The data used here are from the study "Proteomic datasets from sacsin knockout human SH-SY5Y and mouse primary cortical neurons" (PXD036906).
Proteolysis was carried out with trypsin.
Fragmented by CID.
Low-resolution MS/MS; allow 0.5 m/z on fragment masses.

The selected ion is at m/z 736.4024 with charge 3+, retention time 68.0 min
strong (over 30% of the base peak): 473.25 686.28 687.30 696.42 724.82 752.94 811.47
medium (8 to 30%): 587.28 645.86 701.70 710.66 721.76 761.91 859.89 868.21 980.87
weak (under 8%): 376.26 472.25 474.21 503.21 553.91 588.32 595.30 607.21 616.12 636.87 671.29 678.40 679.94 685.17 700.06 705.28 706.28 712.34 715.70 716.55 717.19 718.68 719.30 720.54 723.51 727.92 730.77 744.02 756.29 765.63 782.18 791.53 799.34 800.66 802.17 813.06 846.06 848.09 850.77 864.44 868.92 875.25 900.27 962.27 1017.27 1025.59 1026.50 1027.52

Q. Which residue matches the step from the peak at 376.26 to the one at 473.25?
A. The distance between the peaks is 96.99, which fits the residue mass of proline (P), 97.05.

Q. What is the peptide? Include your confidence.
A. [TMT6plex]-C[Carbamidomethyl]VVSMQGNTTSIINPK[TMT6plex], probability 99%

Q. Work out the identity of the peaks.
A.
376.26  y1
473.25  y2
474.21  y2 13C
587.28  y3
701.70  y11^2+
859.89  y14^2+
868.21  b14^2+

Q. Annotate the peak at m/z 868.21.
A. m/z 868.21 is labelled b14^2+, which refers to the first 14 residues (CVVSMQGNTTSIIN), charge 2+.

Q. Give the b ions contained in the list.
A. b14.

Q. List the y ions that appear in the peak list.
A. y1, y2, y3, y11 and y14.